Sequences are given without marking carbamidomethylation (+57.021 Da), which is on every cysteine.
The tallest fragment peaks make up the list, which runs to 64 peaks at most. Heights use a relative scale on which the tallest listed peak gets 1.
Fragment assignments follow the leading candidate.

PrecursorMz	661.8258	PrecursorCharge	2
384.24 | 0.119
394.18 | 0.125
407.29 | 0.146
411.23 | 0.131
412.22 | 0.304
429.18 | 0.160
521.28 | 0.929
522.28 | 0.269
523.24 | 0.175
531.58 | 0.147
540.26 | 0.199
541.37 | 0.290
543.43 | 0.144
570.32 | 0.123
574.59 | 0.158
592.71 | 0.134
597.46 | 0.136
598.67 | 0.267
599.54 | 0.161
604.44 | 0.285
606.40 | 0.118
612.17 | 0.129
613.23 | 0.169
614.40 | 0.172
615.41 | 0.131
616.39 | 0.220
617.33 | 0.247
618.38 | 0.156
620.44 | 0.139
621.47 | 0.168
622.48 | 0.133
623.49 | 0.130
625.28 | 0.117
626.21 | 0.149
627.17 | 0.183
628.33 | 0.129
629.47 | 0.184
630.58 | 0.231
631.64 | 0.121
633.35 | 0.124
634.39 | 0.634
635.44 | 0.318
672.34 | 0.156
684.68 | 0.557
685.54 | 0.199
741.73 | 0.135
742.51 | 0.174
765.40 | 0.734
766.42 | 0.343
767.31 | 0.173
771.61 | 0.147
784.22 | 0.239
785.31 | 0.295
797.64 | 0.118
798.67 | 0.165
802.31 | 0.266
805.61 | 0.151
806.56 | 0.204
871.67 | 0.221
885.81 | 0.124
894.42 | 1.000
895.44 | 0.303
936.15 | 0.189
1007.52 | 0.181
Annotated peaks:
m/z 407.29: y3 +IM[Oxidation]K
m/z 521.28: y4 +N
m/z 634.39: y5 +I
m/z 765.40: y6 +M
m/z 894.42: y7 +E
m/z 1007.52: y8 +L
m/z 633.35: y11(2+) +SGN
m/z 429.18: b5
m/z 802.31: b8 +EMI
m/z 616.39: y5-H2O
m/z 617.33: y5-NH3
m/z 411.23: b5-H2O
m/z 412.22: b5-NH3
m/z 540.26: b6-H2O
m/z 785.31: b8-NH3
m/z 522.28: y4 isotope
m/z 635.44: y5 isotope
m/z 766.42: y6 isotope
m/z 895.44: y7 isotope
Peptide call: GSGNLEMINIM[Oxidation]K (near certain, 99%)
PTMs: oxidation on M11; Chemical formula: C54H95N15O19S2; Mass error: +0.0 ppm; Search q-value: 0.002; Source protein: CCT-beta (TCDM_04540, V5BL37); Protein's organism: Trypanosoma cruzi; Order not fixed by the main ion series: S2-N4, I10-K12

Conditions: Sample source (organism): Trypanosoma cruzi Dm28c. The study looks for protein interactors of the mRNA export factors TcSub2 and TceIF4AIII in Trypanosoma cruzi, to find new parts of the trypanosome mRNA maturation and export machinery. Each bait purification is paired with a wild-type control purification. The sample: strain: Dm28c; treatment: pull-down bait TcSub2. Peptides were produced with trypsin as the protease. The mass spectrometer was LTQ Orbitrap XL ETD. Expect fragment mass errors of up to 0.5 m/z.